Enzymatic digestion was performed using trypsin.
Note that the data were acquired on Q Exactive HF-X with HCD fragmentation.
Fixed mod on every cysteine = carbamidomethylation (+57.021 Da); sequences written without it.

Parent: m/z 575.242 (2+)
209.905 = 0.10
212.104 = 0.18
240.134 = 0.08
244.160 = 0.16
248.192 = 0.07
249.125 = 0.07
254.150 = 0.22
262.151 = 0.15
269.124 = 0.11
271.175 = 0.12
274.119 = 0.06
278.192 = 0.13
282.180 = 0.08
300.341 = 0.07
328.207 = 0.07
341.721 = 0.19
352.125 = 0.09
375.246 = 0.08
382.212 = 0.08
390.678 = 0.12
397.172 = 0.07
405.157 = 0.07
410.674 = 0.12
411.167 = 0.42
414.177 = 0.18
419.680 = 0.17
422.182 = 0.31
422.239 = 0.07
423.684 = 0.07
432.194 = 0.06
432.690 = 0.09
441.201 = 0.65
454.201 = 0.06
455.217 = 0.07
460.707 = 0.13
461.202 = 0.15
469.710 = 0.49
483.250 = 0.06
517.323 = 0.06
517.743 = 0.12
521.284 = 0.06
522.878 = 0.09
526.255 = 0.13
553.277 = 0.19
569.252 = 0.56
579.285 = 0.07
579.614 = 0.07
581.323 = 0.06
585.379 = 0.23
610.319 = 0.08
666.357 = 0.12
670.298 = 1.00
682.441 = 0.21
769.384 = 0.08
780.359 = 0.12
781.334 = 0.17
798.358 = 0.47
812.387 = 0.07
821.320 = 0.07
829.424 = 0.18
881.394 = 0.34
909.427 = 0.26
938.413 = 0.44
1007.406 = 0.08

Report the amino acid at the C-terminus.
R, that is, arginine.

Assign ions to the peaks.
249.125  internal TF
254.150  b3-H3PO4
262.151  y2
352.125  b3
382.212  b4-H3PO4
390.678  y6-H2O++
405.157  y3-NH3
422.182  y3
441.201  y7-H3PO4++
469.710  y8-H3PO4++
526.255  p-H3PO4++
569.252  y4
670.298  y5
781.334  y6-NH3
798.358  y6
881.394  y7-H3PO4
938.413  y8-H3PO4

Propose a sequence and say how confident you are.
- LGT(ph)QTFCSR	99%